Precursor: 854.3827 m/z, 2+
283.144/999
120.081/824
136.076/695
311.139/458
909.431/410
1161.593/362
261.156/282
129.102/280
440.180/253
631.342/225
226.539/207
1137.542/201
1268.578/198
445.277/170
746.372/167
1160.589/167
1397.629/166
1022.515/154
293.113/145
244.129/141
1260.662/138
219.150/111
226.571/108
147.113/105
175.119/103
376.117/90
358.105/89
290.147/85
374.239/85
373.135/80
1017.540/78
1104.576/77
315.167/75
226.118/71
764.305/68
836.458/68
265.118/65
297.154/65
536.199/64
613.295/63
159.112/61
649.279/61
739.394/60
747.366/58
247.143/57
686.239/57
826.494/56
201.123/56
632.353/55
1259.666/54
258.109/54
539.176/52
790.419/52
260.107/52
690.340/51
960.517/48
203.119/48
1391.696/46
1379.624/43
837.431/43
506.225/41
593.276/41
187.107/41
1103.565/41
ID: FYEMDIYDGEAINK (prob. 0.99)
Modifications: none; Elemental formula: C77H110N16O26S; Theoretical neutral mass: 1706.7498 Da; Precursor mass error: +0.6 ppm; Share of listed intensity explained: 68%; Protein match: Nucleoside-diphosphate-sugar epimerase (Ferpe_0384, H9UAI1); Protein positions: 48-61; Taxon: Fervidobacterium pennivorans; Precursor neutral mass: 1706.751 Da
Fragment ions: 147.113 is y1; 261.156 is y2; 374.239 is y3; 445.277 is y4; 631.342 is y6; 746.372 is y7; 909.431 is y8; 1022.515 is y9; 1137.542 is y10; 1268.578 is y11; 1397.629 is y12; 311.139 is b2; 440.180 is b3; 129.102 is y1-H2O; 244.129 is y2-NH3; 1379.624 is y12-H2O; 283.144 is a2; 258.109 is internal-GEA; 265.118 is internal-YE-CO; 293.113 is internal-YE; 358.105 is internal-EMD-H2O; 373.135 is internal-DGEA; 376.117 is internal-EMD; 120.081 is immonium F; 136.076 is immonium Y
Likely co-fragmented peptide: SVGAMVGSGGIVAITDDR [z=2] - 175.119 is y1; 187.107 is b2; 290.147 is y2; 315.167 is b4; 690.340 is y6; 1103.565 is y11; 1160.589 is y12; 1259.666 is y13

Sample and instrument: Organism of origin: Fervidobacterium pennivorans DSM 9078. Recorded for this sample: strain: DSM 9078; genome: CP003260. For digestion, trypsin was used. What were the spectra measured on? Orbitrap Exploris 480.